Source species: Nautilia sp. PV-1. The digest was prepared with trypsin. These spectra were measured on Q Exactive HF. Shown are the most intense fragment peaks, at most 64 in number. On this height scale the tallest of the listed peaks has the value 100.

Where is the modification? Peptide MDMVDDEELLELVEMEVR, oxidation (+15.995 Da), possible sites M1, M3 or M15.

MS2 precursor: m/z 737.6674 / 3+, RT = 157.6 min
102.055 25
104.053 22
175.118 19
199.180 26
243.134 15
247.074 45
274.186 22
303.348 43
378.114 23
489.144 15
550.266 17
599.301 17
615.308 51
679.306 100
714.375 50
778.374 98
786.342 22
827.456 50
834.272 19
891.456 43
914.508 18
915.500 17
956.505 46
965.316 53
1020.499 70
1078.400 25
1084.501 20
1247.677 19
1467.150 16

The ions y5 at 679.306, y6 at 778.374 and y8 at 1020.499 fit M15 and not M3. The modification must be on M15, not on M1, to fit y5 at 679.306, y6 at 778.374 and y8 at 1020.499. Site assignment: M15 (MDMVDDEELLELVEM(ox)EVR).

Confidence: 0.99
Marked peaks:
| m/z | ion |
|---|---|
| 175.118 | y1 |
| 274.186 | y2 |
| 550.266 | y4 |
| 679.306 | y5 |
| 778.374 | y6 |
| 891.456 | y7 |
| 1020.499 | y8 |
| 247.074 | b2 |
| 378.114 | b3 |
| 965.316 | b8 |
| 1078.400 | b9 |
| 615.308 | y5-CH4SO |
| 714.375 | y6-CH4SO |
| 827.456 | y7-CH4SO |
| 956.505 | y8-CH4SO |
| 243.134 | internal-EL |
| 489.144 | internal-DDEE |
| 102.055 | immonium E |
| 104.053 | immonium M |